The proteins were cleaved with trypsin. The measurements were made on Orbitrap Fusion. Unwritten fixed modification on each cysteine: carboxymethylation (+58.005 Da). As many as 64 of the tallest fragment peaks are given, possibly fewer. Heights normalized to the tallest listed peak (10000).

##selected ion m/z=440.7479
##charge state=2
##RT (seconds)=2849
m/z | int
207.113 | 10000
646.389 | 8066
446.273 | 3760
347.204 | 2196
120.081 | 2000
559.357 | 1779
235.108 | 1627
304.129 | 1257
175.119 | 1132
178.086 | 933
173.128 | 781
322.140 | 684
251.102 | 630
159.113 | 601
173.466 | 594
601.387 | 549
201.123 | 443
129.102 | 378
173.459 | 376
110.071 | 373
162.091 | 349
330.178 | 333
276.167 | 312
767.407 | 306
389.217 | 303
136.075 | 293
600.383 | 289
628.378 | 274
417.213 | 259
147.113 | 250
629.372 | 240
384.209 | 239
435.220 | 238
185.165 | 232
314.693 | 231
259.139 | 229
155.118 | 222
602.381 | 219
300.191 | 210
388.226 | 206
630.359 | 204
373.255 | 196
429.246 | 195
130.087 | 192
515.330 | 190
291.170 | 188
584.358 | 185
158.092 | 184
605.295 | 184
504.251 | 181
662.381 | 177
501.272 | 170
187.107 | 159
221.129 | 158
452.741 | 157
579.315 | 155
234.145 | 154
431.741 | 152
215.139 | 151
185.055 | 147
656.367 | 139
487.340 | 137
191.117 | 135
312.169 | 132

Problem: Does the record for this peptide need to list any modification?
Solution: None.

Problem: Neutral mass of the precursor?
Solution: The calculation (m/z − 1.00728) × 2 returns 879.481 Da.

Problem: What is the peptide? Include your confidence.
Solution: SFSLVATR
Certainty: secure, 99%
Other candidates: nothing close

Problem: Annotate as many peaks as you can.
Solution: F immonium at 120.081; y1-NH3 at 158.092; int SL-CO at 173.128; y1 at 175.119; int SL at 201.123; a2 at 207.113; b2 at 235.108; y2-NH3 at 259.139; y2 at 276.167; int SLV at 300.191; b3-H2O at 304.129; y6-H2O^2+ at 314.693; b3 at 322.140; y3-NH3 at 330.178; y3 at 347.204; y7-H2O^2+ at 388.226; b4-H2O at 417.213; y4-NH3 at 429.246; precursor-H2O^2+ at 431.741; b4 at 435.220; y4 at 446.273; y5 at 559.357; y6-H2O at 628.378; y6 at 646.389

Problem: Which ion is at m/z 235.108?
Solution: The peak at m/z 235.108 belongs to b2, i.e. the first 2 residues (SF), charge 1+.

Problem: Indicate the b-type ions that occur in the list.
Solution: b2, b3 and b4.

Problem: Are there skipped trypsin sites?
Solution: Missed cleavages: none.

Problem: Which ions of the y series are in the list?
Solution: y1, y2, y3, y4, y5 and y6.